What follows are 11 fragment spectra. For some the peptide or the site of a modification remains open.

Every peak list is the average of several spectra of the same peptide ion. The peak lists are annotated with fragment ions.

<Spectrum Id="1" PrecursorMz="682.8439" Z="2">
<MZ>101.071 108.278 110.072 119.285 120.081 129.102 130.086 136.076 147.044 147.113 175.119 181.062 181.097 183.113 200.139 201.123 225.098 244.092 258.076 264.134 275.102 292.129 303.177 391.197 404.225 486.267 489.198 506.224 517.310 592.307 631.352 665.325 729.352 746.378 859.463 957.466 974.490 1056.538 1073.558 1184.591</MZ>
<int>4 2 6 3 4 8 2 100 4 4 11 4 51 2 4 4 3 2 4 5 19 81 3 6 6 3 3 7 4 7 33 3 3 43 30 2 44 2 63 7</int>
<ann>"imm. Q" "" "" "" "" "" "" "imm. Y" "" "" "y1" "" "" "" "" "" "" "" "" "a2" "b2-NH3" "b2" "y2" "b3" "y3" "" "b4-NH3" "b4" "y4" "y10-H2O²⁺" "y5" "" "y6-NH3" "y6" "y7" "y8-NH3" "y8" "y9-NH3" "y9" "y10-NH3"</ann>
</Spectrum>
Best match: YQVDIN[+0.9840]NLTQR
How sure: very high, 98%
Protein: Sulfate adenylyltransferase subunit 1 (cysN, P23845) | Organism: Escherichia coli

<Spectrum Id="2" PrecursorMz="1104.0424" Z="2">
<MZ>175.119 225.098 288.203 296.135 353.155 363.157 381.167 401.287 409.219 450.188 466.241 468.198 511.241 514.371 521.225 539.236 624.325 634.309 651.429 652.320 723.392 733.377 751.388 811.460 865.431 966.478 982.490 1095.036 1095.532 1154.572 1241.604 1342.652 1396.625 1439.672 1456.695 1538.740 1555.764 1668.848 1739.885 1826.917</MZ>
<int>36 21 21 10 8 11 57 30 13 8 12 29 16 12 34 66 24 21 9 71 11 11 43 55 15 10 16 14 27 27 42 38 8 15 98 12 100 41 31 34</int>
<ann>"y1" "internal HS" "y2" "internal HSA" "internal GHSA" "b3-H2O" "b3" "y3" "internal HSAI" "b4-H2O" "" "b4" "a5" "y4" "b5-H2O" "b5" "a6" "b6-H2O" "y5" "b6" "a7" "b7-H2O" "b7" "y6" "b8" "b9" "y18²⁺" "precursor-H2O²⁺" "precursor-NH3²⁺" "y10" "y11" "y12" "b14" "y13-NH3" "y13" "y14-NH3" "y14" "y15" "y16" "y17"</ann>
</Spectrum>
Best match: WGHSAIVNTSGNGDC[+57.0215]HIILR
How sure: high, 90%
Could also be: GWHSAIVNTSGNGDC[+57.0215]HIILR - very low, 5%
The peaks leave doubt about the order of one residue pair.
Protein: Phospho-2-dehydro-3-deoxyheptonate aldolase, Phe-sensitive (aroG, P0AB91) | Organism: Escherichia coli

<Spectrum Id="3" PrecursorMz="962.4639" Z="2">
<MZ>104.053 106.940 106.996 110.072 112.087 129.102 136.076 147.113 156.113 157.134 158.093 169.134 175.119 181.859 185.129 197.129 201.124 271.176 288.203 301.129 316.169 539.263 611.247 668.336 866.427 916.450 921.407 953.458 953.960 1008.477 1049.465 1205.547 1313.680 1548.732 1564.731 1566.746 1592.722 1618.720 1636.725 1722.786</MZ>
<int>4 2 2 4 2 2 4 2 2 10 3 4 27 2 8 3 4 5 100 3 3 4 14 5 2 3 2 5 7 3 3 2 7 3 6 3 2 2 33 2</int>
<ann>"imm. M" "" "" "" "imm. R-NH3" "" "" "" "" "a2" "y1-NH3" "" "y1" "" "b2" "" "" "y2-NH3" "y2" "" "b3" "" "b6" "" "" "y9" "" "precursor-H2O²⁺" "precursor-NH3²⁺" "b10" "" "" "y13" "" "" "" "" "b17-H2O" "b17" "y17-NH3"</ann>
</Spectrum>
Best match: AIMASDLGLNPNSAGSDIR + a sodium ion in place of a proton (+21.982 Da) (site open)
How sure: high, 90%
Protein: Ribosome-recycling factor (frr, P0A805) | Organism: Escherichia coli

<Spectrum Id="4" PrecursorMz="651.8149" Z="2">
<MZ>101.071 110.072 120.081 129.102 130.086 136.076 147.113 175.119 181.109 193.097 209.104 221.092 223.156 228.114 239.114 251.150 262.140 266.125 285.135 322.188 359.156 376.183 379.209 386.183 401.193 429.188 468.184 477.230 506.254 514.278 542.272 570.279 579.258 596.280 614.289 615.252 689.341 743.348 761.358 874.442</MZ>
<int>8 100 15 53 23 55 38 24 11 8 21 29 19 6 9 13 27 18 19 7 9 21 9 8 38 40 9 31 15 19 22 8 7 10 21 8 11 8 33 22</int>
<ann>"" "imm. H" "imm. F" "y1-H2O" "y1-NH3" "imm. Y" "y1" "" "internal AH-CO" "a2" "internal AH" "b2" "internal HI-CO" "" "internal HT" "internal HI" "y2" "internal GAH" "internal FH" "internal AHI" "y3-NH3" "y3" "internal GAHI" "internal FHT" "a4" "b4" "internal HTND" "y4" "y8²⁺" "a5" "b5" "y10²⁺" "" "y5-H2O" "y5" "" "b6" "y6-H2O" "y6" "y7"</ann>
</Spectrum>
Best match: YGAHIFHTNDK
How sure: very high, 99%
Protein: UDP-galactopyranose mutase (glf, P37747) | Organism: Escherichia coli

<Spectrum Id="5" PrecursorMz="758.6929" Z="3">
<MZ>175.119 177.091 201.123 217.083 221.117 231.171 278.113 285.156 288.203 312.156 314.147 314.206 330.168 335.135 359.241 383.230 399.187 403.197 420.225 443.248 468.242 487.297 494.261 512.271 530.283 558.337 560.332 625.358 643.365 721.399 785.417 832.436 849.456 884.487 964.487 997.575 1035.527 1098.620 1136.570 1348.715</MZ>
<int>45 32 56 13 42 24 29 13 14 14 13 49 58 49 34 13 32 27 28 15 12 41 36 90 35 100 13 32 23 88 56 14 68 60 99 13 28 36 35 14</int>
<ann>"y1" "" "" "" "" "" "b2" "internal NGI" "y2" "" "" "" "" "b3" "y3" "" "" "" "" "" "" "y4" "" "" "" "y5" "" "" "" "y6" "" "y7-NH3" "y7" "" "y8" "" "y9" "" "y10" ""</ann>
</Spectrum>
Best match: YNGILNQMGM[+15.9949]TADQYAQALR
How sure: low, 55%
Could also be: YNGILNQM[+15.9949]GMTADQYAQALR - low, 45%
The fragments leave the site open.
Protein: Periplasmic chaperone PpiD (ppiD, P0ADY1) | Organism: Escherichia coli

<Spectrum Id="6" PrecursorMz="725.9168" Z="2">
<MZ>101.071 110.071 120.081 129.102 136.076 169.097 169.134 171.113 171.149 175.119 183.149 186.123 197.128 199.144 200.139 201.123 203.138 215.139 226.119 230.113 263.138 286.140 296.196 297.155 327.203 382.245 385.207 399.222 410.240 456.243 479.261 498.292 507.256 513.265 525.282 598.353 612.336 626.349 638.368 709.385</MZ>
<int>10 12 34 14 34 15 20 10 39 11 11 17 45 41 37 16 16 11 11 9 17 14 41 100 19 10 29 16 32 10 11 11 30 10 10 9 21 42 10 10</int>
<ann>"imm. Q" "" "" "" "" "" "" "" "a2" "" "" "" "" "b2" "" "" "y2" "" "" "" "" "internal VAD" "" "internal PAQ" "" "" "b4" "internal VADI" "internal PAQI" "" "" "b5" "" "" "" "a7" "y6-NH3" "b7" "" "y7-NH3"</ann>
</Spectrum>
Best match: VVADIAGVPAQINIA
How sure: high, 90%
Protein: Small ribosomal subunit protein uS3 (rpsC, P0A7V3) | Organism: Escherichia coli

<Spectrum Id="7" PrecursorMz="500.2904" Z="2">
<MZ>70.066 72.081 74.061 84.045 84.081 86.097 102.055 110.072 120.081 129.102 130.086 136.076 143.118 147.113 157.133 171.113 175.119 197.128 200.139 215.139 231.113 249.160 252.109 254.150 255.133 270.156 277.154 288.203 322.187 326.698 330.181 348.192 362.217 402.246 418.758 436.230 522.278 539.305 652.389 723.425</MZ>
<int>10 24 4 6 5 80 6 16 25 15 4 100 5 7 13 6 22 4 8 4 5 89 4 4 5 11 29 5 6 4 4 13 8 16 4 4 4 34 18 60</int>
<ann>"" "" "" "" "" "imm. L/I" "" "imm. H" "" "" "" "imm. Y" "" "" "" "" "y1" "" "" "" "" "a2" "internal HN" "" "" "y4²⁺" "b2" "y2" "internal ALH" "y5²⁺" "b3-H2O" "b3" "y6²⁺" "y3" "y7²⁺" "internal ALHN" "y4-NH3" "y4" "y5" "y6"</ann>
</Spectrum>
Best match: YIALHNIR
How sure: very high, 99%
Protein: L-threonine dehydratase biosynthetic IlvA (ilvA, P04968) | Organism: Escherichia coli

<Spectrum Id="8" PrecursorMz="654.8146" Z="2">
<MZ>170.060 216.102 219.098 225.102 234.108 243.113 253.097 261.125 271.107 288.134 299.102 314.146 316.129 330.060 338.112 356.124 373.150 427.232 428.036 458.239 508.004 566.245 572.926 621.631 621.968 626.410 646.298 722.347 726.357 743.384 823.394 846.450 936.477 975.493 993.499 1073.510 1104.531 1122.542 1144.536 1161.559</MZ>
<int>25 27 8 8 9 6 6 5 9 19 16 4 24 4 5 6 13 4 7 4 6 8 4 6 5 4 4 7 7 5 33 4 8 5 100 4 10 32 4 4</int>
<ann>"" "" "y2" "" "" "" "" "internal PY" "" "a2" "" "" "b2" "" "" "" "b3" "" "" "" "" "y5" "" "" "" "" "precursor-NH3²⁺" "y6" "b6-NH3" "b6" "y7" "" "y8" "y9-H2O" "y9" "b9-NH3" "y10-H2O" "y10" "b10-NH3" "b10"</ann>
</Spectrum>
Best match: WEGITRPYSAE
How sure: very high, 99%
Protein: Isocitrate lyase (aceA, P0A9G6) | Organism: Escherichia coli

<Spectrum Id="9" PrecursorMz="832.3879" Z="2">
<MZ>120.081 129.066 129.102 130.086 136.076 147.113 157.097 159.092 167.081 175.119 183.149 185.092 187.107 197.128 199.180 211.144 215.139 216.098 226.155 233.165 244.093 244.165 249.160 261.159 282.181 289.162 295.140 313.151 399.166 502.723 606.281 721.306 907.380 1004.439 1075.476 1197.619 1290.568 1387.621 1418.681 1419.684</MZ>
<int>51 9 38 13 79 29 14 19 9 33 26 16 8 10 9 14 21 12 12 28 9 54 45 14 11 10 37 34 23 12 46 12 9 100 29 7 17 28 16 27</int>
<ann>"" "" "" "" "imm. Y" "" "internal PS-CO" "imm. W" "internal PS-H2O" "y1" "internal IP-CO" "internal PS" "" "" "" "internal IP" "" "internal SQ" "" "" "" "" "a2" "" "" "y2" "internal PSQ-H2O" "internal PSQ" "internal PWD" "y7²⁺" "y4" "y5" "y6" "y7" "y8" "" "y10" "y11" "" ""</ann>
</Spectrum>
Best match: YIPSQAPWDMWNR
How sure: very high, 99%
Protein: Chaperone protein HtpG (htpG, P0A6Z3) | Organism: Escherichia coli

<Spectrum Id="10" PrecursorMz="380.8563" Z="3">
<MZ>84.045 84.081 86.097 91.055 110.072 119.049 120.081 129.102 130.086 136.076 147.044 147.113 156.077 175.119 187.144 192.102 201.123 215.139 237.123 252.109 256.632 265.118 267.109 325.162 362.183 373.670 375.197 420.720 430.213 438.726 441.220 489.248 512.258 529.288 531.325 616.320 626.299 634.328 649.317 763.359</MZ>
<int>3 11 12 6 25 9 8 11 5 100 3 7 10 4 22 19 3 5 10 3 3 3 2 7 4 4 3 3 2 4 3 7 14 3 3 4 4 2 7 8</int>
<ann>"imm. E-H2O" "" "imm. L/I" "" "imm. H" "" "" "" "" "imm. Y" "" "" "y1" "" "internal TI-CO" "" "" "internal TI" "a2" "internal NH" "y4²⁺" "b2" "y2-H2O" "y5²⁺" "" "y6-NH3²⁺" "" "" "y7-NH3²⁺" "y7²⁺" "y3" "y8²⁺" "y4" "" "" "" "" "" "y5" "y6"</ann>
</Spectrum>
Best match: YTINHAREH
How sure: very high, 99%
Protein: 2Fe-2S ferredoxin (fdx, P0A9R4) | Organism: Escherichia coli

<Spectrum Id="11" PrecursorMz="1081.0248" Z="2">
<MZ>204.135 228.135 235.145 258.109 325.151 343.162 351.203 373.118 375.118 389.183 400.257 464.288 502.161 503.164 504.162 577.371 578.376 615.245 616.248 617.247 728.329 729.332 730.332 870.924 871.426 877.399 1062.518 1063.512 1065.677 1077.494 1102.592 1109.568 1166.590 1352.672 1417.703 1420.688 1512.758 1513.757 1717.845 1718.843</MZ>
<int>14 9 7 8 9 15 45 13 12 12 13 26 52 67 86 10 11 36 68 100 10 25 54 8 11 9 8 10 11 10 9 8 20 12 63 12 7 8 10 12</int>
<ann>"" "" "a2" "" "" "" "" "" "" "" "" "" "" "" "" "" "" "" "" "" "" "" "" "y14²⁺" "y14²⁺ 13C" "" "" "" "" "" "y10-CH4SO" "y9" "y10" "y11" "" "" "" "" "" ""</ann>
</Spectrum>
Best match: VYGTPYQWGPNLLM[+15.9949]YNTK
How sure: low, 60%
Could also be: another sequence or form - low, 40%

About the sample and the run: The sample under study is from Escherichia coli. The technique used to fragment the peptides was HCD.